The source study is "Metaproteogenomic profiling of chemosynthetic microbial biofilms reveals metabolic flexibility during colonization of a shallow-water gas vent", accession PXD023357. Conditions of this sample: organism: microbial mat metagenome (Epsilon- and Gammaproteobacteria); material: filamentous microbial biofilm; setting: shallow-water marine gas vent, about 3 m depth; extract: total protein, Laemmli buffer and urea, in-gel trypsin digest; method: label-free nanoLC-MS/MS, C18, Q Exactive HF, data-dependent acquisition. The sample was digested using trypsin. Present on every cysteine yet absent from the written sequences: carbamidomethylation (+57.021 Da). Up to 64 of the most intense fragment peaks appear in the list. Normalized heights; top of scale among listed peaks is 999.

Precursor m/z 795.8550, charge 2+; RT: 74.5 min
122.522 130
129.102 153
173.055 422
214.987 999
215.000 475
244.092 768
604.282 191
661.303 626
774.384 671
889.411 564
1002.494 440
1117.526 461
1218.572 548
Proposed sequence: DGAETDLDLGHYER
ID confidence: 99%
Other candidates: none in contention
Modified residues: none
Intensity explained: 73%
Bonds covered: 9 of 13
Matched peaks:
m/z 604.282: y4
m/z 661.303: y5
m/z 774.384: y6
m/z 889.411: y7
m/z 1002.494: y8
m/z 1117.526: y9
m/z 1218.572: y10
m/z 173.055: b2
m/z 244.092: b3